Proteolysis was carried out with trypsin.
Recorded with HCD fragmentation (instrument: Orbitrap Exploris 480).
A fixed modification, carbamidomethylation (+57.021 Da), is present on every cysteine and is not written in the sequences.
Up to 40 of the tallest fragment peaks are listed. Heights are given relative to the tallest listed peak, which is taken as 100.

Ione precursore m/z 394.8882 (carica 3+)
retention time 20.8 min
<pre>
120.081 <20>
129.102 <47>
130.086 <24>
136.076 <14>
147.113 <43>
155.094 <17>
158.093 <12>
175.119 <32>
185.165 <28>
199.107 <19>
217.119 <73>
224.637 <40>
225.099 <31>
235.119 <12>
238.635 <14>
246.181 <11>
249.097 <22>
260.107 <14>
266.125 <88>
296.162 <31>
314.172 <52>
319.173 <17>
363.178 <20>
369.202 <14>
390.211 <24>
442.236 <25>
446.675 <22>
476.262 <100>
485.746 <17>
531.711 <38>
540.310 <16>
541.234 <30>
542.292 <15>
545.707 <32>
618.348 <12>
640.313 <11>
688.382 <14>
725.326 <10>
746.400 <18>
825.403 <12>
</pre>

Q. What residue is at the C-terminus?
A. K (lysine).

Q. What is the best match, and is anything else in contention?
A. VLSHQASDVVK
Confidence in the match: firm, 99%

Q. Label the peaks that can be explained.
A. y1-18 = 129.102 | y1-17 = 130.086 | y1 = 147.113 | a2 = 185.165 | y2 = 246.181 | y8^2 = 442.236 | y9^2 = 485.746 | y10^2 = 542.292 | y6 = 618.348 | y7 = 746.400

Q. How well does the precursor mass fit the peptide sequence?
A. Calc. m/z 394.8874, error +2.0 ppm.

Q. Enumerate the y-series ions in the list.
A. y1, y2, y6, y7, y8, y9 and y10.

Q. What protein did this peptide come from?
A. Adenylosuccinate lyase (ADE13, A0ABP0BAL4, Sporothrix eucalyptigena), residues 399 to 409; it is shared, with other genes numbering 1.